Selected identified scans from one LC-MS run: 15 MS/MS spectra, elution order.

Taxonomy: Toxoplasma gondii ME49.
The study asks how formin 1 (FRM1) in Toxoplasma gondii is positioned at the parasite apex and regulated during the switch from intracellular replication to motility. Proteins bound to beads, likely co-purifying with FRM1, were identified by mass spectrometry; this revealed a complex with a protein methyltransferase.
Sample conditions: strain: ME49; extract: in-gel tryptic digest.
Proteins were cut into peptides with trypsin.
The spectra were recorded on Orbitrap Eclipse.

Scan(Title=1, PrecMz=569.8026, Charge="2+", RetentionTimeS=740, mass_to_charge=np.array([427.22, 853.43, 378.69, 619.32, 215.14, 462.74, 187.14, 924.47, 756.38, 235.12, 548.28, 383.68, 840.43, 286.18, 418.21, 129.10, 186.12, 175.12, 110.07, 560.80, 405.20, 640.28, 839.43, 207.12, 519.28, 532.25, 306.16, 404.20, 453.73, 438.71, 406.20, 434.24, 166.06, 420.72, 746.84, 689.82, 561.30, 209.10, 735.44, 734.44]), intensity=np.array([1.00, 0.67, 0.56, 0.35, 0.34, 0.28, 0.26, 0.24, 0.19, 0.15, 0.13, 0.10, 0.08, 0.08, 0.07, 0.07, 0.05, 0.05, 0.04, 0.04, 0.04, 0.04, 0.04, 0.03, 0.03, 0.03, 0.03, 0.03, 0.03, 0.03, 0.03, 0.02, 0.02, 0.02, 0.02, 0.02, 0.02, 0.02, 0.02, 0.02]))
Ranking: {"TLAPHANSTAR": "99%"}
Calculated mass: 1137.5891 Da
Explained intensity: 88%
Backbone bonds with an ion: 8 of 10
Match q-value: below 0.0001
Protein's organism: Toxoplasma gondii
Peak assignments: immonium H 110.07, y1 175.12, a2 187.14, internal PH-CO 207.12, internal HA 209.10, b2 215.14, internal PH 235.12, b3 286.18, internal APH 306.16, y7++ 378.69, y8-H2O++ 418.21, y8++ 427.22, y4 434.24, b9-NH3++ 438.71, y9-H2O++ 453.73, y9++ 462.74, y10++ 519.28, y5 548.28, precursor-H2O++ 560.80, y6 619.32, y7 756.38, y8 853.43, y9 924.47

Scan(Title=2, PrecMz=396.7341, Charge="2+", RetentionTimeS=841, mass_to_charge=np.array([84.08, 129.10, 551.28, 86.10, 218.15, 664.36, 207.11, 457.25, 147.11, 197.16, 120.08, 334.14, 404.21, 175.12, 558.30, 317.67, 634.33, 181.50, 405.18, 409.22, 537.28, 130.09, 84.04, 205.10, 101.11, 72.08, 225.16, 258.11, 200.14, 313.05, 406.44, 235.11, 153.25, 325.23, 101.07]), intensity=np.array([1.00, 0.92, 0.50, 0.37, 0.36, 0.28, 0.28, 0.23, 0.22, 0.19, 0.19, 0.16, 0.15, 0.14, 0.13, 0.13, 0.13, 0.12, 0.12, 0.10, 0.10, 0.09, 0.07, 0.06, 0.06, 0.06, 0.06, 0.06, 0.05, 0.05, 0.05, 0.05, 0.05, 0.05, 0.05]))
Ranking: {"KIFGEAK": "99%"}
Calculated mass: 791.4541 Da
Explained intensity: 70%
Backbone bonds with an ion: 5 of 6
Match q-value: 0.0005
Protein's organism: Toxoplasma gondii
Peak assignments: immonium E-H2O 84.04, immonium K-NH3 84.08, immonium L/I 86.10, a1 101.11, immonium F 120.08, y1-H2O 129.10, y1-NH3 130.09, y1 147.11, y2-H2O 200.14, y2 218.15, b2-NH3 225.16, internal GEA 258.11, internal FGE 334.14, y4 404.21, internal FGEA 405.18, y5 551.28, y6 664.36

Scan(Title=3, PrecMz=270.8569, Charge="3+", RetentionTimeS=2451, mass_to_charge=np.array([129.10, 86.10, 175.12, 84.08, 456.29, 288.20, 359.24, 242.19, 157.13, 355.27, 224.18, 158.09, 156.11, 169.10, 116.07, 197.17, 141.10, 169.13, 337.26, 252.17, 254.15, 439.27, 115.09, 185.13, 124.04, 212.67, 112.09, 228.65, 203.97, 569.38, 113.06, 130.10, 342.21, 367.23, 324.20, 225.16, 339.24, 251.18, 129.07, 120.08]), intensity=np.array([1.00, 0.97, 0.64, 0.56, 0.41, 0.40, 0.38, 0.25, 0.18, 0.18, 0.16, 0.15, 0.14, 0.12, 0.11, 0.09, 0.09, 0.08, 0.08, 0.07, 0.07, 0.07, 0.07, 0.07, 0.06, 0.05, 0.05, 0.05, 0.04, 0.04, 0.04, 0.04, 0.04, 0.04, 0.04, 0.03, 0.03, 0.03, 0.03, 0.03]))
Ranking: {"LKLPAIR": "95%"}
Calculated mass: 809.5487 Da
Explained intensity: 72%
Backbone bonds with an ion: 5 of 6
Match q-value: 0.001
Protein's organism: Toxoplasma gondii
Peak assignments: immonium K-NH3 84.08, immonium L/I 86.10, immonium R-NH3 112.09, internal PA-CO 141.10, internal AI-CO 157.13, y1-NH3 158.09, internal PA 169.10, b3-H2O++ 169.13, y1 175.12, internal AI 185.13, b2-H2O 224.18, b2-NH3 225.16, y4++ 228.65, b2 242.19, y2 288.20, b3-H2O 337.26, internal KLP 339.24, y3-NH3 342.21, b3 355.27, y3 359.24, y4-NH3 439.27, y4 456.29, y5 569.38

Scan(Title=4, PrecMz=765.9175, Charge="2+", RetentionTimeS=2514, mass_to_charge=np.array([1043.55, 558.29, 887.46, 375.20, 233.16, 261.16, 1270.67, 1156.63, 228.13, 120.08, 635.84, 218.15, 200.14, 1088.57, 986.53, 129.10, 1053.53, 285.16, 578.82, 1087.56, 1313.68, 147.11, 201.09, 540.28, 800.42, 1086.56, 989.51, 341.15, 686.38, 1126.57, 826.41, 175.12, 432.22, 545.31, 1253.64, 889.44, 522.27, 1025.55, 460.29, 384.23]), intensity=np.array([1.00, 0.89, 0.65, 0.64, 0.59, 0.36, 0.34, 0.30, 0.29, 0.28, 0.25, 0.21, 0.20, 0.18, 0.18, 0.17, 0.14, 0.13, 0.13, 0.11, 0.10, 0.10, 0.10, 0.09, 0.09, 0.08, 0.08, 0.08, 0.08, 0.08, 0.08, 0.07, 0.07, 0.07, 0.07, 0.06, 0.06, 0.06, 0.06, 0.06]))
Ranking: {"FINLGVSNKPGADAK": "99%"}
Calculated mass: 1529.8202 Da
Explained intensity: 87%
Backbone bonds with an ion: 10 of 14
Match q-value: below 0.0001
Protein's organism: Toxoplasma gondii
Peak assignments: immonium F 120.08, y1-H2O 129.10, y1 147.11, y2-H2O 200.14, y2 218.15, internal IN 228.13, a2 233.16, b2 261.16, internal NLG 285.16, internal PGAD 341.15, b3 375.20, internal NLGV 384.23, y11++ 522.27, y6-H2O 540.28, b5 545.31, y6 558.29, y12++ 578.82, y13++ 635.84, y7 686.38, y8 800.42, y9 887.46, y10 986.53, y11-H2O 1025.55, y11 1043.55, y12 1156.63, y13-NH3 1253.64, y13 1270.67, b13 1313.68

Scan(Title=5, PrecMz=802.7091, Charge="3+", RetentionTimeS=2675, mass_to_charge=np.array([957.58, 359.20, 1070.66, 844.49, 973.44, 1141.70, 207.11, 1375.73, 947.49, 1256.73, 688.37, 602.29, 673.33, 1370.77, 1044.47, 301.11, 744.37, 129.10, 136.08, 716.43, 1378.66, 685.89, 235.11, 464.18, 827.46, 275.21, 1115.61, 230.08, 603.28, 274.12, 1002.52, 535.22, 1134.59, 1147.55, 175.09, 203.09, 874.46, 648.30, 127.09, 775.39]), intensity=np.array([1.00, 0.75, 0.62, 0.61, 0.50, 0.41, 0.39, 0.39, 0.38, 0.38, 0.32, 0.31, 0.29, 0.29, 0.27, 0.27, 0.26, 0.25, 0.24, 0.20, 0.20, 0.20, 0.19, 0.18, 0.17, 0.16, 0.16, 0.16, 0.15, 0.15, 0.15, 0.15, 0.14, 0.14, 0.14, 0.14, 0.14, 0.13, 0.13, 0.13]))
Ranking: {"AMAALPHPSAAESQAGGDAAGADPSR": "90%"}
Calculated mass: 2405.1030 Da
Explained intensity: 30%
Backbone bonds with an ion: 9 of 25
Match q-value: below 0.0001
Protein's organism: Toxoplasma gondii
Peak assignments: a2 175.09, b2 203.09, internal GGD 230.08, b3 274.12, internal AGGD 301.11, y3 359.20, y6 602.29, y7 673.33, y8 744.37, y11 973.44, y12 1044.47, b12 1147.55
Another precursor seems to contribute: AYNDALIQEQALKK (2+), giving b2 235.11, y2 275.21, b4 464.18, b6 648.30, y6 716.43, y7 844.49, y8 957.58, y9 1070.66, y10 1141.70, y11 1256.73, y12 1370.77

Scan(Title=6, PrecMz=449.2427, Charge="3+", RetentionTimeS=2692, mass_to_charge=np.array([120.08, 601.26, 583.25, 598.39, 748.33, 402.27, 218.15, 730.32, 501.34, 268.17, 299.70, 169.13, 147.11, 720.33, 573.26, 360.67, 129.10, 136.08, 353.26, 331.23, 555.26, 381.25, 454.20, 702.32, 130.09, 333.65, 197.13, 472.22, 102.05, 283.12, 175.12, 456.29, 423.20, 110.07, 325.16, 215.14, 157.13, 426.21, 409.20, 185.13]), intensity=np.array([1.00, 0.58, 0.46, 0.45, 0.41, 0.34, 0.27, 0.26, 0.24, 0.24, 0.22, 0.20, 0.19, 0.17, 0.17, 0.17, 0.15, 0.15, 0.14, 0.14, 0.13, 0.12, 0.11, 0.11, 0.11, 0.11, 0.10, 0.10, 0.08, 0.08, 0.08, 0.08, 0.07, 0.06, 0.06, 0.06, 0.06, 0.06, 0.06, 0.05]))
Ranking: {"EGREEFPVAIAK": "99%"}
Calculated mass: 1344.7038 Da
Explained intensity: 83%
Backbone bonds with an ion: 8 of 11
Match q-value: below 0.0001
Protein's organism: Toxoplasma gondii
Peak assignments: a1 102.05, immonium F 120.08, y1-H2O 129.10, y1-NH3 130.09, y1 147.11, internal AI-CO 157.13, internal PV-CO 169.13, internal AI 185.13, internal PV 197.13, y2 218.15, internal PVA 268.17, y6++ 299.70, b3-H2O 325.16, y3 331.23, internal PVAI 381.25, y4 402.27, b7++ 423.20, b4-H2O 454.20, b4 472.22, y5 501.34, a5 573.26, b5-H2O 583.25, y6 598.39, b5 601.26, a6 720.33, b6-H2O 730.32, b6 748.33

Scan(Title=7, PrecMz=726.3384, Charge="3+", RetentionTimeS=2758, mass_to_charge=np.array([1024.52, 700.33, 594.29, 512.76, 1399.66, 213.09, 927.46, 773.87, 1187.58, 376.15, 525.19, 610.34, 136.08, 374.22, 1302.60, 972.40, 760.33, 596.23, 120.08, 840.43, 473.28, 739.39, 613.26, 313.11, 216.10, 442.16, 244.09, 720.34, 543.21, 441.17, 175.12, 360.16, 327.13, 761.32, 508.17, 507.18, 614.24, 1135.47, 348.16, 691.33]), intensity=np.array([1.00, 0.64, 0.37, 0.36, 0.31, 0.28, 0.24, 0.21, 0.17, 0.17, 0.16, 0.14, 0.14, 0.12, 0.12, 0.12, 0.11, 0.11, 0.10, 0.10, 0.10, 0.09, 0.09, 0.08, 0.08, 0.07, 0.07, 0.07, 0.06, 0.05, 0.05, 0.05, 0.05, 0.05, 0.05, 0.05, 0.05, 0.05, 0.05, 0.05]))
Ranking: {"QSNETAFPDYPSTEHVAQR": "99%"}
Calculated mass: 2175.9821 Da
Explained intensity: 92%
Backbone bonds with an ion: 13 of 18
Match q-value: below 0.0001
Protein's organism: Toxoplasma gondii
Peak assignments: immonium F 120.08, immonium Y 136.08, y1 175.12, internal PD 213.09, b2 216.10, internal NE 244.09, b3-NH3 313.11, internal YPS 348.16, internal FPD 360.16, y3 374.22, internal PDY 376.15, b4-H2O 441.17, b4-NH3 442.16, y4 473.28, y9++ 512.76, b5-NH3 543.21, y10++ 594.29, y5 610.34, b6-H2O 613.26, b6-NH3 614.24, y12-H2O++ 691.33, y12++ 700.33, y6 739.39, b7-H2O 760.33, b7-NH3 761.32, y13++ 773.87, y7 840.43, y8 927.46, b9-H2O 972.40, y9 1024.52, b10-H2O 1135.47, y10 1187.58, y11 1302.60, y12 1399.66

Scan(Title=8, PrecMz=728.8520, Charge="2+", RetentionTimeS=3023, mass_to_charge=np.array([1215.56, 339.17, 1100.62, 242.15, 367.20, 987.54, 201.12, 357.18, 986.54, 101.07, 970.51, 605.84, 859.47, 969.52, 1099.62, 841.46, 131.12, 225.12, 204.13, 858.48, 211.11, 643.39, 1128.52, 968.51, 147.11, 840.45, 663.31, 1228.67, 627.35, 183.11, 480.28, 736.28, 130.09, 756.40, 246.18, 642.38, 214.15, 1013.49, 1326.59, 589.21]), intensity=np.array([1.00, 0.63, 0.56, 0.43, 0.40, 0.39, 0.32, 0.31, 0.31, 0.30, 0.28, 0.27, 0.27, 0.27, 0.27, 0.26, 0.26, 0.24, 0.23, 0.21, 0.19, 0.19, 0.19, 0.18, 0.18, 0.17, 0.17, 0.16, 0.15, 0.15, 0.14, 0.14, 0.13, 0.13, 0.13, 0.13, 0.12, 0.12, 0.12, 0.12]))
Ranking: {"IQSDEQEFIYGK": "99%"}
Calculated mass: 1455.6882 Da
Explained intensity: 40%
Backbone bonds with an ion: 9 of 11
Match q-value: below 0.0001
Protein's organism: Toxoplasma gondii
Peak assignments: immonium Q 101.07, y1-NH3 130.09, y1 147.11, y2 204.13, a2 214.15, b2-NH3 225.12, b2 242.15, y3 367.20, y4 480.28, y5 627.35, y11-H2O++ 663.31, y6 756.40, y8 1013.49, y9 1128.52, y10 1215.56, y11-NH3 1326.59

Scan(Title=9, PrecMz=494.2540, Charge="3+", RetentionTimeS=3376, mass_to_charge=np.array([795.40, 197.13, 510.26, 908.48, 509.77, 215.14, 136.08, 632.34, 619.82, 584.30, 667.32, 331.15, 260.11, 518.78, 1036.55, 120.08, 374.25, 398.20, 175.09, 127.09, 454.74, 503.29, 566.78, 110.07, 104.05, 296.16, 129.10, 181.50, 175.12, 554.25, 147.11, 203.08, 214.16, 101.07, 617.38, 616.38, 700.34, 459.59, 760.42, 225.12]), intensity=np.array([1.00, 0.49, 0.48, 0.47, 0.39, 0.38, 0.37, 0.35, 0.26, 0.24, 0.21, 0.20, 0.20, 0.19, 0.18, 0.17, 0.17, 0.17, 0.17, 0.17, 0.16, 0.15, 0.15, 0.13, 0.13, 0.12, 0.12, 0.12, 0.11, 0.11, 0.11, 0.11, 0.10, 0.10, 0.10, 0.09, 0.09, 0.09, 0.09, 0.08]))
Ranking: {"ELAMQIYEEARK": "99%"}
Calculated mass: 1479.7392 Da
Explained intensity: 74%
Backbone bonds with an ion: 9 of 11
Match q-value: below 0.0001
Protein's organism: Toxoplasma gondii
Peak assignments: immonium Q 101.07, immonium M 104.05, y1-H2O 129.10, immonium Y 136.08, y1 147.11, internal AM-CO 175.09, internal AM 203.08, a2 215.14, b2-H2O 225.12, internal MQ 260.11, b3-H2O 296.16, internal AMQ 331.15, y3 374.25, y6++ 398.20, y7++ 454.74, y4 503.29, y8-H2O++ 509.77, y8-NH3++ 510.26, y8++ 518.78, y9++ 584.30, y10++ 619.82, y5 632.34, y6 795.40, y7 908.48, y8 1036.55

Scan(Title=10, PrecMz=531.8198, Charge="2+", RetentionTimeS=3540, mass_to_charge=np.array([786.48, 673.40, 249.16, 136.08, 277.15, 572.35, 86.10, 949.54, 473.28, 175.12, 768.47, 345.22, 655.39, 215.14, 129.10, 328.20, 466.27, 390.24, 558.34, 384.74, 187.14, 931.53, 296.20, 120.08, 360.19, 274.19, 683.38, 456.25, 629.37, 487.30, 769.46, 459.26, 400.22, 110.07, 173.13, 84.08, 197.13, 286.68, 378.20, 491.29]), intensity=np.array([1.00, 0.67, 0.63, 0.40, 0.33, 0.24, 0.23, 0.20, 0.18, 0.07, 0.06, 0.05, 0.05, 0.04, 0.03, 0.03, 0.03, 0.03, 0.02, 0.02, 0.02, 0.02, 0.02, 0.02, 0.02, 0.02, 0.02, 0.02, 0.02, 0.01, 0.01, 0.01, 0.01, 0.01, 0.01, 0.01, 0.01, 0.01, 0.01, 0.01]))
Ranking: {"LYLTVQAVR": "99%"}
Calculated mass: 1061.6233 Da
Explained intensity: 96%
Backbone bonds with an ion: 8 of 8
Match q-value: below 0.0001
Peak assignments: immonium L/I 86.10, immonium Y 136.08, y1 175.12, internal LT-CO 187.14, internal LT-H2O 197.13, internal LT 215.14, a2 249.16, y2 274.19, b2 277.15, y5++ 286.68, y3-NH3 328.20, y3 345.22, internal YLT-H2O 360.19, internal YLT 378.20, y7-H2O++ 384.74, b3 390.24, internal TVQA 400.22, y4-NH3 456.25, y8-H2O++ 466.27, y4 473.28, b4 491.29, y5 572.35, y6-H2O 655.39, y6 673.40, y7-H2O 768.47, y7-NH3 769.46, y7 786.48, y8-H2O 931.53, y8 949.54

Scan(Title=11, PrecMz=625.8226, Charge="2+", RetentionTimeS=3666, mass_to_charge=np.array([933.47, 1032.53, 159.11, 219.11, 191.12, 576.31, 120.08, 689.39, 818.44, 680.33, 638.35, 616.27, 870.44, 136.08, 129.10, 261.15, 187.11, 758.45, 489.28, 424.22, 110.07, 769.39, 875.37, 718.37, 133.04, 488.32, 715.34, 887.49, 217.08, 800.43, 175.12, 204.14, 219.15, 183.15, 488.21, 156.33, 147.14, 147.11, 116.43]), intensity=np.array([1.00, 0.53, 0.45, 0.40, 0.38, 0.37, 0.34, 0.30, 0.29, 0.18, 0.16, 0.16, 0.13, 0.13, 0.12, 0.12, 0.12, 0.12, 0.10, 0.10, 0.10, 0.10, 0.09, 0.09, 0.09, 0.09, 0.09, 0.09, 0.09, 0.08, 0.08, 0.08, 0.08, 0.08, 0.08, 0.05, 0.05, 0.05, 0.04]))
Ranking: {"AFVDELSSVQR": "99%"}
Calculated mass: 1249.6303 Da
Explained intensity: 64%
Backbone bonds with an ion: 7 of 10
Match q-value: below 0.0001
Protein's organism: Toxoplasma gondii
Peak assignments: immonium F 120.08, internal SV-CO 159.11, y1 175.12, internal SV 187.11, a2 191.12, b2 219.11, y4 489.28, y5 576.31, y6 689.39, y7-H2O 800.43, y7 818.44, y8 933.47, y9 1032.53
Another precursor seems to contribute: TRDDQVC[Carbamidomethyl]LENGVLTVR (3+), giving b4 488.21, y4 488.32, b5 616.27, y7 758.45, b7 875.37

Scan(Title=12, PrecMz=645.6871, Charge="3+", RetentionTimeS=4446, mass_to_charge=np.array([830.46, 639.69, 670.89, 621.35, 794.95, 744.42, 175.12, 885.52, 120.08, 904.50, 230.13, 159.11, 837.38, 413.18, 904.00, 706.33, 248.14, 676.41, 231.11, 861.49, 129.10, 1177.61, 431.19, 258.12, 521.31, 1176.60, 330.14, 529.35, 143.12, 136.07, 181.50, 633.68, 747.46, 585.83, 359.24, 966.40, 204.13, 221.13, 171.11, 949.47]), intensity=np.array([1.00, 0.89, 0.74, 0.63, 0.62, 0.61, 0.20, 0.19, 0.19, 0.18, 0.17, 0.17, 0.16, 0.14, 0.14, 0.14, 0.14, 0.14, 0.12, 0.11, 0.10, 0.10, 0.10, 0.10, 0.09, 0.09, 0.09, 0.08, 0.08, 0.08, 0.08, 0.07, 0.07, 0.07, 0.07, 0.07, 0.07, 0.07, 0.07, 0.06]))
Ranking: {"QFATFVAERPSLLQTAR": "99%"}
Calculated mass: 1934.0374 Da
Explained intensity: 74%
Backbone bonds with an ion: 10 of 16
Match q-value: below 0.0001
Protein's organism: Toxoplasma gondii
Peak assignments: immonium F 120.08, internal VA-CO 143.12, internal VA 171.11, y1 175.12, a2 248.14, b2-H2O 258.12, b3-NH3 330.14, b4-NH3 431.19, y9++ 521.31, y10++ 585.83, y11++ 621.35, precursor-H2O+++ 639.69, y12++ 670.89, y13++ 744.42, y14++ 794.95, y15++ 830.46, y8 885.52, y16++ 904.00, y16++ isotope 904.50

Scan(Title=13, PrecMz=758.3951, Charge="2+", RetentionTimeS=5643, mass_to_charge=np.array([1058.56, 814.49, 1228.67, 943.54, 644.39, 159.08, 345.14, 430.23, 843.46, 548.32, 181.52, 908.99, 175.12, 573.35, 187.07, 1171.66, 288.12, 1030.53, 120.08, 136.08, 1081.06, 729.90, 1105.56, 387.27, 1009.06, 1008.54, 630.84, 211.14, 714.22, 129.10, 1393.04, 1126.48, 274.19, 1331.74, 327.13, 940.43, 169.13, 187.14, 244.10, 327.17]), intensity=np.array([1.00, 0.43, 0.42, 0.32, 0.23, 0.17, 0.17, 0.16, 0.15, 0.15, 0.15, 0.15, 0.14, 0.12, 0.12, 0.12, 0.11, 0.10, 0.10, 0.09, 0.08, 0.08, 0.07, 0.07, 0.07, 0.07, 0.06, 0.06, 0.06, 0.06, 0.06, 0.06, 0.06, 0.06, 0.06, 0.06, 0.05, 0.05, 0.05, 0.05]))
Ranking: {"TGEGIDEGIAWLVR": "99%"}
Calculated mass: 1514.7729 Da
Explained intensity: 64%
Backbone bonds with an ion: 11 of 13
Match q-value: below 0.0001
Protein's organism: Toxoplasma gondii
Peak assignments: b2 159.08, y1 175.12, internal GE 187.07, internal GEG 244.10, y2 274.19, b3 288.12, b4-H2O 327.13, b4 345.14, y3 387.27, y4 573.35, y5 644.39, y7 814.49, y8 943.54, y9 1058.56, y10 1171.66, y11 1228.67

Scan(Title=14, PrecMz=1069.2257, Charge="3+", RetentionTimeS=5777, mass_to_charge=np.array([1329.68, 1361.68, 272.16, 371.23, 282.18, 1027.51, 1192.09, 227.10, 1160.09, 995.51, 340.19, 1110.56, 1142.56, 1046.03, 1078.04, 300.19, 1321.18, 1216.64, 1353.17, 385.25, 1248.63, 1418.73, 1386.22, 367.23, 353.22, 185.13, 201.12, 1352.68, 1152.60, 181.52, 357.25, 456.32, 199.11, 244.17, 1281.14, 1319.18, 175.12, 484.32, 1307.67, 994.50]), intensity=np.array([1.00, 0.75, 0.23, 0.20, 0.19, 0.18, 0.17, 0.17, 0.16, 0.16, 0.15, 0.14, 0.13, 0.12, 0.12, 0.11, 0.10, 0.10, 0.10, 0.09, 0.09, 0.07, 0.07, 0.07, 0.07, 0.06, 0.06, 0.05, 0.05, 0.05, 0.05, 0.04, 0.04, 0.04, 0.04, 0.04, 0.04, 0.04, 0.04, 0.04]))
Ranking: {"VSLALPEIVETPQAAEETLRGPGGM[Oxidation]SGPLGGR": "90%"}
Calculated mass: 3204.6449 Da
Explained intensity: 88%
Backbone bonds with an ion: 9 of 31
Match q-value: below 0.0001
Protein's organism: Toxoplasma gondii
Peak assignments: y1 175.12, internal LA 185.13, internal TP 199.11, internal SL 201.12, internal PE 227.10, internal SLA 272.16, b3-H2O 282.18, b3 300.19, internal LPE 340.19, b4-H2O 353.22, b4 371.23, internal SLAL 385.25, a5 456.32, b5 484.32, y12-CH4SO 994.50, y21-CH4SO++ 995.51, y21++ 1027.51, y22-CH4SO++ 1046.03, y22++ 1078.04, y23-CH4SO++ 1110.56, y23++ 1142.56, y24-CH4SO++ 1160.09, y24++ 1192.09, y25-CH4SO++ 1216.64, y25++ 1248.63, y27-CH4SO++ 1329.68, y27-H2O++ 1352.68, y27-NH3++ 1353.17, y27++ 1361.68

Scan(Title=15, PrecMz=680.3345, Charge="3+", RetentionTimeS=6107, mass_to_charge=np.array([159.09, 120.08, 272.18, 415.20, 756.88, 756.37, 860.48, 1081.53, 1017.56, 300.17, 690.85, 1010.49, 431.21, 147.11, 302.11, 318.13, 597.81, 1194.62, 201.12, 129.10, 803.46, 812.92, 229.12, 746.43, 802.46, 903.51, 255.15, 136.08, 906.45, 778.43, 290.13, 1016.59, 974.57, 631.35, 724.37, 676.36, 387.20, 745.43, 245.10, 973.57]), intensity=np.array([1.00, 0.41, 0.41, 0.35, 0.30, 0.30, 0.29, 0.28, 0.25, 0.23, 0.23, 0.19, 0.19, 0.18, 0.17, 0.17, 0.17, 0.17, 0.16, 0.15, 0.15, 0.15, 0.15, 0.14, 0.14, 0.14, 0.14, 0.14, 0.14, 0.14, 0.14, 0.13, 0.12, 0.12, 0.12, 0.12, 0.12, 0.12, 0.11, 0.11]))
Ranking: {"LDWLMWLASM[Oxidation]GDKETVK": "90%"}
Calculated mass: 2037.9904 Da
Explained intensity: 64%
Backbone bonds with an ion: 8 of 16
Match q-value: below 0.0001
Protein's organism: Toxoplasma gondii
Peak assignments: y1-H2O 129.10, y1 147.11, immonium W 159.09, a2 201.12, b2 229.12, internal WL-CO 272.18, internal MW-CO 290.13, internal WL 300.17, internal DW 302.11, internal MW 318.13, a3 387.20, b3 415.20, internal WLM 431.21, y11++ 597.81, y12++ 690.85, y13-CH4SO++ 724.37, y13++ 756.37, y13++ isotope 756.88, y14++ 812.92, y9 1010.49, y10 1081.53, y11 1194.62